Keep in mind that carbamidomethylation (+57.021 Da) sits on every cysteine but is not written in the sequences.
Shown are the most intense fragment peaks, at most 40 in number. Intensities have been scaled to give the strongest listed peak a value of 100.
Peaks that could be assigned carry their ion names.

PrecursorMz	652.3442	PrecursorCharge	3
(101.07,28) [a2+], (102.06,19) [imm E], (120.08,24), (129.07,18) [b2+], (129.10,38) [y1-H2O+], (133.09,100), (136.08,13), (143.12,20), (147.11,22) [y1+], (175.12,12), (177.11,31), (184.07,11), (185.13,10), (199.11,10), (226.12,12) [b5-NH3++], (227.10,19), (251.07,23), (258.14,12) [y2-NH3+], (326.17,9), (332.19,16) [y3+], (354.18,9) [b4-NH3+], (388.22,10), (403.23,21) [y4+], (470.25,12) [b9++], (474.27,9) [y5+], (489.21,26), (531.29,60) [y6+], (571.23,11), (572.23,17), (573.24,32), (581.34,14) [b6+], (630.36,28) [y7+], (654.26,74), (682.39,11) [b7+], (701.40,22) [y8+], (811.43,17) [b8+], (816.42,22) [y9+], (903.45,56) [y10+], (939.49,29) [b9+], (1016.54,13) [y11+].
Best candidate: AGNKPITEQISDAVGAAGQK - very high
PTMs: none | Precursor error: -0.6 ppm | Backbone bonds with an ion: 14 of 19 | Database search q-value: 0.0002 | Measured neutral mass: 1954.011 Da | Residues whose order the peaks leave open: A1-G2, N3-I6, G18-Q19

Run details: The sample was obtained from Chlorella vulgaris. Recorded for this sample: material: whole cells; treatment: spark discharge; extract: pellet; time: directly processed. Digestion was done with trypsin. Measured on Q Exactive (HCD).